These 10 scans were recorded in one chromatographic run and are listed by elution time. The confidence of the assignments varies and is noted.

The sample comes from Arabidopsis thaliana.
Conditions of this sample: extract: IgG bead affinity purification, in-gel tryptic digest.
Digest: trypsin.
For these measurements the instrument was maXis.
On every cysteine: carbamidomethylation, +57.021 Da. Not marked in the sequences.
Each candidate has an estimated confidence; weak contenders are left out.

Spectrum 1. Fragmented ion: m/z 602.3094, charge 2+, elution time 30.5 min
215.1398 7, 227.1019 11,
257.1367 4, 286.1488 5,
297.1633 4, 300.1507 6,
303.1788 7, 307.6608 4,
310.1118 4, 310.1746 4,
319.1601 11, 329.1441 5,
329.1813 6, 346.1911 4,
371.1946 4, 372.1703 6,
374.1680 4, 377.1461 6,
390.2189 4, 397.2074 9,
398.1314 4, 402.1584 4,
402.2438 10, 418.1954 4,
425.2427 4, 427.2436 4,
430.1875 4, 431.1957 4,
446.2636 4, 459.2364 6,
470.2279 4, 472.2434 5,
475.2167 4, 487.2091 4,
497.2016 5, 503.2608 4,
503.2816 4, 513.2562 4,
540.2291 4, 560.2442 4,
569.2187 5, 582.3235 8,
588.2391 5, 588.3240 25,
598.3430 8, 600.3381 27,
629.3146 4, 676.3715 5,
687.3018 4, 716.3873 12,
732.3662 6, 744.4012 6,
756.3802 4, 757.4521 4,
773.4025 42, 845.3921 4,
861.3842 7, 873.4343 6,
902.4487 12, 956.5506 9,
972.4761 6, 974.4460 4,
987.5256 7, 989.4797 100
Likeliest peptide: TLSEGQWVQR, high
Peaks accounted for: 303.1788 [y2] | 402.2438 [y3] | 588.3240 [y4] | 716.3873 [y5] | 773.4025 [y6] | 902.4487 [y7] | 989.4797 [y8] | 215.1398 [b2] | 286.1488 [y2-NH3] | 756.3802 [y6-NH3] | 470.2279 [b5-H2O]

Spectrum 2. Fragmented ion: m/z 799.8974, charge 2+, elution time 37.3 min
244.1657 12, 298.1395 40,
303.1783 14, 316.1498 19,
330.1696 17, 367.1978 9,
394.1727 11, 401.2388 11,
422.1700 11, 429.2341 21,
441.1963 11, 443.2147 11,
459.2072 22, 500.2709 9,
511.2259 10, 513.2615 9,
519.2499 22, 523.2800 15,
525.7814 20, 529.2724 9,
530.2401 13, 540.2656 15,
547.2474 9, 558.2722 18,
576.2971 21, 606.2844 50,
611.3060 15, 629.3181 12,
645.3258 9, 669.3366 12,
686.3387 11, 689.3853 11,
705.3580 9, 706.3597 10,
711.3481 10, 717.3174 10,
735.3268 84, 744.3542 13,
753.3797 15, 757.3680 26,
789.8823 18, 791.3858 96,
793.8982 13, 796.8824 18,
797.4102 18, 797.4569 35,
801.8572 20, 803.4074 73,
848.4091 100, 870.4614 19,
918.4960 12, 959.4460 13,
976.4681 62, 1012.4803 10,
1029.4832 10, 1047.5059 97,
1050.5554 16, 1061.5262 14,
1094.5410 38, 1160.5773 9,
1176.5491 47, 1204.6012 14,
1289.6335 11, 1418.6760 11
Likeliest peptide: QFYVNVEKEEWK, fairly high
Peaks accounted for: 848.4091 [y6] | 1061.5262 [y8] | 1160.5773 [y9] | 422.1700 [b3-NH3] | 791.3858 [precursor-NH3++]

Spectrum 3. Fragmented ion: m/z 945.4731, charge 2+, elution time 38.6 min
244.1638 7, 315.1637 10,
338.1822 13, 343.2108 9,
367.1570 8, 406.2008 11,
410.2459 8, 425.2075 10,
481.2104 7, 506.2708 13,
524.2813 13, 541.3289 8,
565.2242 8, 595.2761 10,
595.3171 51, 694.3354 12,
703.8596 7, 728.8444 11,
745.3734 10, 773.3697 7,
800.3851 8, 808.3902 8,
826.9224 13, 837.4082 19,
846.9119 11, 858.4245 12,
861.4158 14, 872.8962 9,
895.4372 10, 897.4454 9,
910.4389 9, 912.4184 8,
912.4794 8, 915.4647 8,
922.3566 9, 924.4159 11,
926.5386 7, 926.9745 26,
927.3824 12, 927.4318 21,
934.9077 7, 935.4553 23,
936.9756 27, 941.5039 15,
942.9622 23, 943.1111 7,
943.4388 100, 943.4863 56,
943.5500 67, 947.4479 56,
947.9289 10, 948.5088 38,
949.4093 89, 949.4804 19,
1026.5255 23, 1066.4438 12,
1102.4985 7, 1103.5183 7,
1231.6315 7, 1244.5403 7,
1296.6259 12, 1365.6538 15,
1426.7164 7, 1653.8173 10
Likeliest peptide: VHTSVAPVVTDLGEM(+15.99)YR, fairly high
Peaks accounted for: 1653.8173 [y15] | 338.1822 [b3] | 425.2075 [b4] | 524.2813 [b5] | 595.3171 [b6] | 858.4245 [b16++] | 1231.6315 [y11-CH4SO] | 506.2708 [b5-H2O] | 936.9756 [precursor-NH3++]

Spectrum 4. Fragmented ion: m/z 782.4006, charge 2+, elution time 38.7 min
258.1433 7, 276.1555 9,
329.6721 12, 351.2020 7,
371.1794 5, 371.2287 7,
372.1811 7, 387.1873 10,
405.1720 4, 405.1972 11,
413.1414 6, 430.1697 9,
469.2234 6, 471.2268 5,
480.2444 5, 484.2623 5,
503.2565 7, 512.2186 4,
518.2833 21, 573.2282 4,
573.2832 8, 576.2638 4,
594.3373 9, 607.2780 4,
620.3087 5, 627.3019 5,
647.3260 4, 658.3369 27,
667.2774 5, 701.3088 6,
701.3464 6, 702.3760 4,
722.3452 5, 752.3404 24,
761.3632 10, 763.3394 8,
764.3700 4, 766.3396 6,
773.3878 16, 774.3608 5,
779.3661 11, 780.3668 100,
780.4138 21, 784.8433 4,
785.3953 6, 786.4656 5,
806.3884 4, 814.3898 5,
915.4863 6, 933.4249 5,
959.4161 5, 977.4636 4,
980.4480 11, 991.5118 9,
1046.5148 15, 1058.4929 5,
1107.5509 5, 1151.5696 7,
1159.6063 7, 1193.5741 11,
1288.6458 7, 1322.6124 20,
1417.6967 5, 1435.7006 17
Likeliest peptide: KLESDMQTILEEK, high
Peaks accounted for: 276.1555 [y2] | 405.1972 [y3] | 518.2833 [y4] | 991.5118 [y8] | 1193.5741 [y10] | 1322.6124 [y11] | 1435.7006 [y12] | 371.2287 [b3] | 573.2832 [b5] | 933.4249 [b8] | 1046.5148 [b9] | 1159.6063 [b10] | 1288.6458 [b11] | 1417.6967 [b12] | 258.1433 [y2-H2O] | 387.1873 [y3-H2O] | 773.3878 [precursor-H2O++]

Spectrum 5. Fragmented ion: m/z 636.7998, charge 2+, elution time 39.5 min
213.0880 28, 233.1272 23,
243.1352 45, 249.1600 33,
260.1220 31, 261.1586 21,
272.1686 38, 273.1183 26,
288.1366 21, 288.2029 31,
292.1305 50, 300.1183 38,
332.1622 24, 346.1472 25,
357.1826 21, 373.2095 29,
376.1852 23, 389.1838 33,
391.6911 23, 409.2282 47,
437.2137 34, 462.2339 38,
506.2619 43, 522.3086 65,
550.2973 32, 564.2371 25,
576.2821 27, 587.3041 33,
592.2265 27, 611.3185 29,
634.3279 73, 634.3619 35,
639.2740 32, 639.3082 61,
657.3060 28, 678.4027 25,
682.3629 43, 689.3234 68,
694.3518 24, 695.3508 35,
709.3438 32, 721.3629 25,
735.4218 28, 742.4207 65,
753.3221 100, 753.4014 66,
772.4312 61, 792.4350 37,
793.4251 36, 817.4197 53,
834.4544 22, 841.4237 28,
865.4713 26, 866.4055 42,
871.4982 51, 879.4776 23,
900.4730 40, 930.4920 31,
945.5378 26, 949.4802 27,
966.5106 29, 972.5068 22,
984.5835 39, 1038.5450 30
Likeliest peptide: TGTFLGSM(+15.99)WEK, fairly high
Peaks accounted for: 462.2339 [y3] | 753.3221 [y6] | 866.4055 [y7] | 260.1220 [b3] | 689.3234 [y6-CH4SO] | 949.4802 [y8-CH4SO] | 389.1838 [b4-H2O]

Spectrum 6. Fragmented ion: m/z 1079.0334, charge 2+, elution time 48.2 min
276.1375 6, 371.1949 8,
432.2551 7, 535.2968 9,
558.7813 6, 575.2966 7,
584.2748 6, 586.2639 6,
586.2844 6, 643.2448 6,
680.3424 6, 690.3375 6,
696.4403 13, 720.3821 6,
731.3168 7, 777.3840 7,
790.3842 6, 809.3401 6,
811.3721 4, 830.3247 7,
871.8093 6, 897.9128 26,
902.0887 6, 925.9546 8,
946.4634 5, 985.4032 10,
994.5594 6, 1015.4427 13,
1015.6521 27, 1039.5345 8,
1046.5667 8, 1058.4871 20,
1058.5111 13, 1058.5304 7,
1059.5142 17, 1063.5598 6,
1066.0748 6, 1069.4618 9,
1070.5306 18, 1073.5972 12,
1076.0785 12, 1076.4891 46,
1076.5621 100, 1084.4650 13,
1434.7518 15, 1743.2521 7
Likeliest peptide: HSETGMVDQVLLTTNADGLR, low
Peaks accounted for: 1073.5972 [y10] | 643.2448 [b6] | 985.4032 [b9] | 1084.4650 [b10] | 897.9128 [b17-H2O++] | 1070.5306 [precursor-NH3++]

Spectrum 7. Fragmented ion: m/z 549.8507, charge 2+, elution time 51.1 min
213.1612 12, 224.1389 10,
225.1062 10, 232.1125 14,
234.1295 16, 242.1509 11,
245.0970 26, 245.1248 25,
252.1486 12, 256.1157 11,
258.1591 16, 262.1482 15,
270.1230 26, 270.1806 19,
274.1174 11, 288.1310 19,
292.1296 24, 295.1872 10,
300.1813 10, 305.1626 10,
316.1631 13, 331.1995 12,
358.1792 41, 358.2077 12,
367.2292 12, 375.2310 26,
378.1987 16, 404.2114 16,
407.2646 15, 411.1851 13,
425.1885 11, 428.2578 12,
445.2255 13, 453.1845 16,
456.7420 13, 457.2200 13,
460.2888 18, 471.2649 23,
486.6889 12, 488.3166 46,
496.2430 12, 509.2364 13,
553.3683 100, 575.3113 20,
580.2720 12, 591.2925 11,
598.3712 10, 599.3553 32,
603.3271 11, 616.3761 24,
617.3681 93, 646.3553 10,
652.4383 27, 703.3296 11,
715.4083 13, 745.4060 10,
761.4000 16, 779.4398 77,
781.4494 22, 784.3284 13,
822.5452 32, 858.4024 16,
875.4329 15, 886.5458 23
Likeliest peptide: LVGLVPM(+15.99)LIK, fairly high
Peaks accounted for: 617.3681 [y5] | 886.5458 [y8] | 213.1612 [b2] | 270.1806 [b3] | 553.3683 [y5-CH4SO] | 652.4383 [y6-CH4SO] | 822.5452 [y8-CH4SO]

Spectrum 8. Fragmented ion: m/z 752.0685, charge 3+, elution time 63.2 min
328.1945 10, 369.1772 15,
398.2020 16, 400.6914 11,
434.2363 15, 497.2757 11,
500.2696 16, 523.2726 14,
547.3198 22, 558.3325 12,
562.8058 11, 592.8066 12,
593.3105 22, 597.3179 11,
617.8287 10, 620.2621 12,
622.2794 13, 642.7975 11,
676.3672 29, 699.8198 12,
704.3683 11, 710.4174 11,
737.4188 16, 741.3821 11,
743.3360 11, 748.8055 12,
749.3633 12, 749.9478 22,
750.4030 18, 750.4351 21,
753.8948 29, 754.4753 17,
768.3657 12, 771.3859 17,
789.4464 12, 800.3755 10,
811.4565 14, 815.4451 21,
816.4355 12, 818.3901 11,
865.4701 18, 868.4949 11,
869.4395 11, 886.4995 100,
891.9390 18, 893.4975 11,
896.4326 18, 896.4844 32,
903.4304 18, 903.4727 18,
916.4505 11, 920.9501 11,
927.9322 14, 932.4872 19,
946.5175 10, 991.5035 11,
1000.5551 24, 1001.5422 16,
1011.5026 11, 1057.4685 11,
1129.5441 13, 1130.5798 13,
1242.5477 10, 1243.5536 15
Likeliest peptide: NISTPVISAELENPLELTSAR, fairly high
Peaks accounted for: 434.2363 [y4] | 547.3198 [y5] | 676.3672 [y6] | 789.4464 [y7] | 886.4995 [y8] | 868.4949 [y8-H2O] | 398.2020 [b4-H2O] | 865.4701 [b9-H2O]

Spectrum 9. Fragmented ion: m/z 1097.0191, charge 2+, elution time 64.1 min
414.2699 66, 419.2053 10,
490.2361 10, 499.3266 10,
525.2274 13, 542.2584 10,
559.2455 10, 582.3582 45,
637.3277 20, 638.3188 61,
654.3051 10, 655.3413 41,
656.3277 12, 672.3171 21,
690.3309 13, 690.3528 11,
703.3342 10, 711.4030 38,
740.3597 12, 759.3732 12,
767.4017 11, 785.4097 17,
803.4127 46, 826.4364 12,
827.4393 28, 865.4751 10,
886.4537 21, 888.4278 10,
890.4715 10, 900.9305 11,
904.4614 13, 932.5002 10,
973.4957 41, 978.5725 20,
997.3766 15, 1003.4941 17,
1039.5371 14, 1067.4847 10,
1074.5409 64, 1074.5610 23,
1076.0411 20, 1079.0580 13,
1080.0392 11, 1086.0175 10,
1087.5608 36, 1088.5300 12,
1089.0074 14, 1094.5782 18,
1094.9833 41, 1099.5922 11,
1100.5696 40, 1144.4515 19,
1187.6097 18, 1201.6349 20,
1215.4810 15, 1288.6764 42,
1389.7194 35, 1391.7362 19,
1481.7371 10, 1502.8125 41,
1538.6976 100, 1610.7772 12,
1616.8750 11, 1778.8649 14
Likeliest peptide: EGALGNIPIIAFCDTDSPM(+15.99)R, fairly high
Peaks accounted for: 419.2053 [y3] | 997.3766 [y8] | 1144.4515 [y9] | 1215.4810 [y10] | 1538.6976 [y13] | 542.2584 [b6] | 655.3413 [b7] | 865.4751 [b9] | 978.5725 [b10] | 525.2274 [b6-NH3] | 637.3277 [b7-H2O] | 638.3188 [b7-NH3]
Likely interfering peptide: VSTDSSLLTTLTFDEPAPGLK [z=2] - 414.2699 [y4] | 582.3582 [y6] | 690.3309 [b7] | 711.4030 [y7] | 803.4127 [b8] | 826.4364 [y8] | 904.4614 [b9] | 973.4957 [y9] | 1288.6764 [y12] | 1481.7371 [b14] | 1502.8125 [y14] | 1610.7772 [b15] | 1778.8649 [b17]

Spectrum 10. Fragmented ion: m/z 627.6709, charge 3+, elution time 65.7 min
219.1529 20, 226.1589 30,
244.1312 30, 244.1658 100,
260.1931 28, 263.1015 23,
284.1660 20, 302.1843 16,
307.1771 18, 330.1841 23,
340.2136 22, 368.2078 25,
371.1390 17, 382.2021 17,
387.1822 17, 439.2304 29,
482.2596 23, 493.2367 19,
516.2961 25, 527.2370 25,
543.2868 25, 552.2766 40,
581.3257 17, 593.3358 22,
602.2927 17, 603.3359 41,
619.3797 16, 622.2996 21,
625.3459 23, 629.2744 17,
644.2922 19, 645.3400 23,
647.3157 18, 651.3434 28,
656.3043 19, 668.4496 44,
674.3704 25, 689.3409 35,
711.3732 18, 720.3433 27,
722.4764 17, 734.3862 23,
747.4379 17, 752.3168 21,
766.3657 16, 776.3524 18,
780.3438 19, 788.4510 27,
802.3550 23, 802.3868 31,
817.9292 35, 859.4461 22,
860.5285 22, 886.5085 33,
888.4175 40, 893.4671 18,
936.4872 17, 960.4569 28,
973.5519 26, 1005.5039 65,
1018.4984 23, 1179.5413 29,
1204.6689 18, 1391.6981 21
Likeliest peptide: VFTIMEHYLQYLVPK, fairly high
Peaks accounted for: 244.1658 [y2] | 619.3797 [y5] | 747.4379 [y6] | 860.5285 [y7] | 645.3400 [y10++] | 817.9292 [y13++] | 330.1841 [b3-H2O] | 859.4461 [b14-NH3++] | 219.1529 [a2]